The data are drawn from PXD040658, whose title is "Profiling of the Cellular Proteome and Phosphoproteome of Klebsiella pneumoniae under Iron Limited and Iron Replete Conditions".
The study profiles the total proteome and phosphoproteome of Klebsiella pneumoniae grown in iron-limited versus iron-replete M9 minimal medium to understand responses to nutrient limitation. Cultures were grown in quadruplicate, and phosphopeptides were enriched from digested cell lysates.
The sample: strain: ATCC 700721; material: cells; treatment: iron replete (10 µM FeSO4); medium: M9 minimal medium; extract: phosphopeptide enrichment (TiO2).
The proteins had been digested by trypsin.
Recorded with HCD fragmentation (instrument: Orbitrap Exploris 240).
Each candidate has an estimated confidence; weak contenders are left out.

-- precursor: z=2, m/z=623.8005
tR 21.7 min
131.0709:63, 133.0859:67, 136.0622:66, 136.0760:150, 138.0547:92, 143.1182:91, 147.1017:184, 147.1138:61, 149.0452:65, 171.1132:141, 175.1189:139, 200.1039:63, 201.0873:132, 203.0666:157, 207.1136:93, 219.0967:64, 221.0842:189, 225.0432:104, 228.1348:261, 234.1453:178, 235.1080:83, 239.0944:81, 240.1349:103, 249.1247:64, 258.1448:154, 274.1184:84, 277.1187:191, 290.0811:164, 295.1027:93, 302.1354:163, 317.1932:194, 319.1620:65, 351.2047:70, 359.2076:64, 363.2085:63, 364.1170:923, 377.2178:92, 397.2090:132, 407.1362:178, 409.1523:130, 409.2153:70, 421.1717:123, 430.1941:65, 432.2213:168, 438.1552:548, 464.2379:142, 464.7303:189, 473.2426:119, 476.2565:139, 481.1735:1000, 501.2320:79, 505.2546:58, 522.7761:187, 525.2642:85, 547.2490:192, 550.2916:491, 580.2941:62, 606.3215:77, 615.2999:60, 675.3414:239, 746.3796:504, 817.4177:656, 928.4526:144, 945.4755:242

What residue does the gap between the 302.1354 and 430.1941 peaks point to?
The distance between the peaks is 128.0587, which fits the residue mass of glutamine (Q), 128.0586.

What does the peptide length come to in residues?
Residues: 12.

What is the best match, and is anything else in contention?
1. SDVQAAKDDAAR (confidence 0.90)

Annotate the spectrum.
* 817.4177 = y8
* 746.3796 = y7
* 945.4755 = y9
* 675.3414 = y6
* 317.1932 = y3
* 547.2490 = y5
* 464.7303 = y9-NH3 2+
* 522.7761 = y10 2+
* 432.2213 = y4
* 302.1354 = b3
* 203.0666 = b2
* 928.4526 = y9-NH3
* 464.2379 = y9-H2O 2+
* 175.1189 = y1
* 473.2426 = y9 2+
* 501.2320 = b5
* 409.2153 = y8 2+
* 430.1941 = b4
* 580.2941 = y11 2+

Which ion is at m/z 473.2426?
What appears at m/z 473.2426 is y9 2+, namely the last 9 residues (QAAKDDAAR), charge 2+.

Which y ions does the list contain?
y1, y3, y4, y5, y6, y7, y8, y9, y10 and y11.